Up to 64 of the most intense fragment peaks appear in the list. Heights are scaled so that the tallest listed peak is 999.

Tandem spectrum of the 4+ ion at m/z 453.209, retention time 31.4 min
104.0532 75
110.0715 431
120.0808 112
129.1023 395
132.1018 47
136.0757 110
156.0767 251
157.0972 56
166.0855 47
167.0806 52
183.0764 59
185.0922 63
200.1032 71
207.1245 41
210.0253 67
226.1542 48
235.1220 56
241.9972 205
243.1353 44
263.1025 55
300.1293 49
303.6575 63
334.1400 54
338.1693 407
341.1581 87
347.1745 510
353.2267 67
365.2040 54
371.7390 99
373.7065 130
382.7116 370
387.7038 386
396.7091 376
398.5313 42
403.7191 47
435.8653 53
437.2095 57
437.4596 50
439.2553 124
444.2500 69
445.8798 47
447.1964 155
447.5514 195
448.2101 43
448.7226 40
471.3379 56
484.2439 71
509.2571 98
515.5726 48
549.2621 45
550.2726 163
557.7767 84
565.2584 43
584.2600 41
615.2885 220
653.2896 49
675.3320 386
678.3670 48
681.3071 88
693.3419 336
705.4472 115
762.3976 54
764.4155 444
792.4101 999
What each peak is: 156.0767 [y1] | 300.1293 [y3] | 447.1964 [y4] | 584.2600 [y5] | 681.3071 [y6] | 341.1581 [y6^2+] | 653.2896 [y11^2+] | 435.8653 [y11^3+] | 565.2584 [b9^2+] | 185.0922 [b2-CH4SO] | 437.2095 [precursor-CH4SO^4+] | 104.0532 [immonium M] | 110.0715 [immonium H] | 120.0808 [immonium F] | 437.4596 [precursor-CH4SO^4+ isotope]
Interpretation: TM(+15.99)QKHLEMNPHFGSH (65%) or TMQKHLEM(+15.99)NPHFGSH (25%)
The fragments leave the site open.
Species: Homo sapiens

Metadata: Sampled organism(s): Homo sapiens. Sample details: material: prefrontal cortex, sarkosyl-insoluble filament extract; clinical group: FTLD-TDP type C; extract: sarkosyl-insoluble, chymotrypsin digest; fraction: 4. Protease: chymotrypsin. Recorded with HCD fragmentation (instrument: Q Exactive Plus).